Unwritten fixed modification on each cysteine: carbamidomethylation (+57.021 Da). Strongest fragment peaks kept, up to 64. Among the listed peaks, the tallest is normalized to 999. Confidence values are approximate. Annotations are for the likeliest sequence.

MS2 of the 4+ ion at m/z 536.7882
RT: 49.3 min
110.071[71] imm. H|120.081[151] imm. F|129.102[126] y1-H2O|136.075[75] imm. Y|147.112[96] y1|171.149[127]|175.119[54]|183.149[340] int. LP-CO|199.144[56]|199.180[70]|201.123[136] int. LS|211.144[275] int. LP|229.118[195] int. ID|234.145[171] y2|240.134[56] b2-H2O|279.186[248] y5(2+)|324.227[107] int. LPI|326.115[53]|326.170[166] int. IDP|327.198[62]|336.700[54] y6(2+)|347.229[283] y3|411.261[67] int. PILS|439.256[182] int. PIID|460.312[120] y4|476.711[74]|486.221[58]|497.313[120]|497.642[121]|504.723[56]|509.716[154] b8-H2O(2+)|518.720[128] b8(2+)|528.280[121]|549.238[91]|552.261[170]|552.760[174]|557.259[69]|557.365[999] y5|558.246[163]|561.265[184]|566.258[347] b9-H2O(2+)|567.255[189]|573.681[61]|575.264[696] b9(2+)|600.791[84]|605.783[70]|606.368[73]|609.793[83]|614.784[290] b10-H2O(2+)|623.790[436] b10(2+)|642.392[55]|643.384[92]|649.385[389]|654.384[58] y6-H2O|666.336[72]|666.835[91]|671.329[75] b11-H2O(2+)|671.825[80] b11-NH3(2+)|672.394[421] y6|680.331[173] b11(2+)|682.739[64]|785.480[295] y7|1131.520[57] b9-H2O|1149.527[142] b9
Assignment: EKEDFHSYLPIIDPILSK
Probability correct: 99%
Close rivals: none close
Modified residues: none
Bonds covered: 10 of 17
Observed mass: 2143.124 Da
Order taken from the database: E1-Y8

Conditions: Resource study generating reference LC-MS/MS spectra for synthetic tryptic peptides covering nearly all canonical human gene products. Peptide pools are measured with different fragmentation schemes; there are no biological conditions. The sample: run type: standard. Fragmentation mode: HCD. Source: synthetic peptides.